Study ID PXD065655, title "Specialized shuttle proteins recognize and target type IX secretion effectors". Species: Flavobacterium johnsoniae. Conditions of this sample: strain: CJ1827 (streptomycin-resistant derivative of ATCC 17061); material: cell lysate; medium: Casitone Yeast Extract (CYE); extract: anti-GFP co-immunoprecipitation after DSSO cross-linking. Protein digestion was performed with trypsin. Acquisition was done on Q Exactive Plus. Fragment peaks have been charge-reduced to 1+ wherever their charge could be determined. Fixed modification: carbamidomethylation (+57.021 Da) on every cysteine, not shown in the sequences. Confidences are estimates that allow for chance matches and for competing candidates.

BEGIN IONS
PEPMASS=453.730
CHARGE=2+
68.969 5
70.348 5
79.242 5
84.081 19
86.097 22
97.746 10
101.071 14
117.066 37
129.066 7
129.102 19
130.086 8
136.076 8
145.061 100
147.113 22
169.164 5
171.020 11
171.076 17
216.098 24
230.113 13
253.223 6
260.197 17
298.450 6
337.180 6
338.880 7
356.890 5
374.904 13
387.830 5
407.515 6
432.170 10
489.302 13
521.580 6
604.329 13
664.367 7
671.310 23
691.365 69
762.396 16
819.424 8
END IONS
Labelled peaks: {"147.113": "y1", "260.197": "y2", "489.302": "y4", "604.329": "y5", "691.365": "y6", "762.396": "y7", "819.424": "y8", "145.061": "b2", "216.098": "b3", "129.102": "y1-H2O", "130.086": "y1-NH3", "337.180": "y6-H2O++", "117.066": "a2", "129.066": "int(GA)", "230.113": "int(TQ)", "432.170": "int(SDTQ)", "84.081": "immonium K-NH3", "86.097": "immonium L/I", "101.071": "immonium Q"}
Proposed peptide: SGASDTQIK
How sure: 0.99
Theoretical neutral mass: 905.4454 Da; Intensity explained: 74%; Bonds covered: 7 of 8; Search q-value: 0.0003; Organism: Flavobacterium johnsoniae; Neutral mass: 905.445 Da; Residues the ladder does not order: T6-Q7